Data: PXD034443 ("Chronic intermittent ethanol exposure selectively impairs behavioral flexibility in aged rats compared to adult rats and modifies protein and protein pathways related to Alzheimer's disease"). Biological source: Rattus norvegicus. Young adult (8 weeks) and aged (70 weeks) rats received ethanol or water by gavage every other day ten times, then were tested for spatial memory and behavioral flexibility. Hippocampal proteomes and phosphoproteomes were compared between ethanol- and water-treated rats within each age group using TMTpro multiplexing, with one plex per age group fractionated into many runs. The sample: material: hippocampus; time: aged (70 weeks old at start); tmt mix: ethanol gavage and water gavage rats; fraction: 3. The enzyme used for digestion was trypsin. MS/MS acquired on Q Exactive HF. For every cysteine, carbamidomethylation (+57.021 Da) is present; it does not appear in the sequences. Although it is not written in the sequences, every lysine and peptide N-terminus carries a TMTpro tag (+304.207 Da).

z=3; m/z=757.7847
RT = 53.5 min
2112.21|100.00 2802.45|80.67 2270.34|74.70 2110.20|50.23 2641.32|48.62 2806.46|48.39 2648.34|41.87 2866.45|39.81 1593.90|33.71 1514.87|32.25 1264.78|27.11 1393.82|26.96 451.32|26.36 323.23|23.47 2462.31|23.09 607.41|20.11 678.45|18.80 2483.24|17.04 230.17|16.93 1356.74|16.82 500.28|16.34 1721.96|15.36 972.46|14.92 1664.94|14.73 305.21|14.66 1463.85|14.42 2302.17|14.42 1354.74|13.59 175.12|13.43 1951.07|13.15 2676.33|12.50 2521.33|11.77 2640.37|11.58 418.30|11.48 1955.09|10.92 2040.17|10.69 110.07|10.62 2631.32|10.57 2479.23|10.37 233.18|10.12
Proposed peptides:
1. IKVAEDEAEAGVK, firm, 99%
Modified residues: only the fixed ones; Molecular formula: C82[13C]21H174N18[15N]6O31; Monoisotopic mass: 2270.3303 Da; Precursor mass error: +0.8 ppm; Organism: Rattus norvegicus
Assignments:
305.21 → cleaved tag
418.30 → b1
451.32 → y1
607.41 → y3
678.45 → y4
1264.78 → b6
1393.82 → b7
1593.90 → b9
1664.94 → b10
1721.96 → b11